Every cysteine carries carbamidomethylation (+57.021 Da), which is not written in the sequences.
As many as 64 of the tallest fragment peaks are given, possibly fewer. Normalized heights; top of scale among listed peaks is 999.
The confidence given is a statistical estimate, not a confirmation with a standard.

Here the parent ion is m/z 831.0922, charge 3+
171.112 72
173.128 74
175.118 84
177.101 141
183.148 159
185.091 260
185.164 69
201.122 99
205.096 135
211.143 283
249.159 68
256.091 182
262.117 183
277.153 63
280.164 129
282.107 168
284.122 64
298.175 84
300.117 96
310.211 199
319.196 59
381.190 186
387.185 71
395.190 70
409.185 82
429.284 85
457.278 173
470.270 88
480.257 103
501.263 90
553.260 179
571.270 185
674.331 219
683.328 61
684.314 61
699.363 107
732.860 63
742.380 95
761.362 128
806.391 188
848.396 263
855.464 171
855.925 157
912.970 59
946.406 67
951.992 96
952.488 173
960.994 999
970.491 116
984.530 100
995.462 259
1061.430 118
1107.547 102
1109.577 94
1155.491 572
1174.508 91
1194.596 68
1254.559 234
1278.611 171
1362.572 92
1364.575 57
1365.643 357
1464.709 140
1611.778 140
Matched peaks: y1 (175.118), y4 (470.270), y7 (742.380), y8 (855.464), y9 (970.491), y10 (1107.547), y12 (1278.611), y13 (1365.643), y13^2 (683.328), y14 (1464.709), y14^2 (732.860), y15 (1611.778), y15^2 (806.391), y16^2 (855.925), y18^2 (960.994), y21^2 (1109.577), b6 (571.270), y5-H2O^2 (277.153), y9-H2O (952.488), y18-H2O^2 (951.992), b3-H2O (256.091), b6-H2O (553.260), int LG (171.112), int SI-CO (173.128), int IP-CO (183.148), int PS (185.091), int SI (201.122), int IP (211.143), int PSI-H2O (280.164), int DPS-H2O (282.107), int PSI (298.175), int DPS (300.117), int PLV (310.211), int PLVF (457.278)
Top candidate: GTDPSIPLVFVSGNHDLGNTPTPR [99%]
Modifications: none | Molecular formula: C109H171N31O36 | Calculated mass: 2490.2503 Da | Precursor mass error: +1.8 ppm | Bond coverage: 13 of 23 | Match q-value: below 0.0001 | From protein: Serine/threonine-protein phosphatase CPPED1 (cpped1, A0A671V3D7) | Taxon: Sparus aurata
Likely interfering peptide: GFGFVCFSSPEEATK, 2+, precursor 831.88. Ions: b2 (205.096), b3 (262.117), y3 (319.196), b4 (409.185), y6 (674.331), y7 (761.362), y8 (848.396), y9 (995.462), y10 (1155.491), y11 (1254.559)

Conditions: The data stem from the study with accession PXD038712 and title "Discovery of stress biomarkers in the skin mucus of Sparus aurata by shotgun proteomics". Species of origin: Sparus aurata. Experimental condition: material: skin mucus; treatment: hypoxia. The proteins had been digested by trypsin. Acquisition was done on Q Exactive.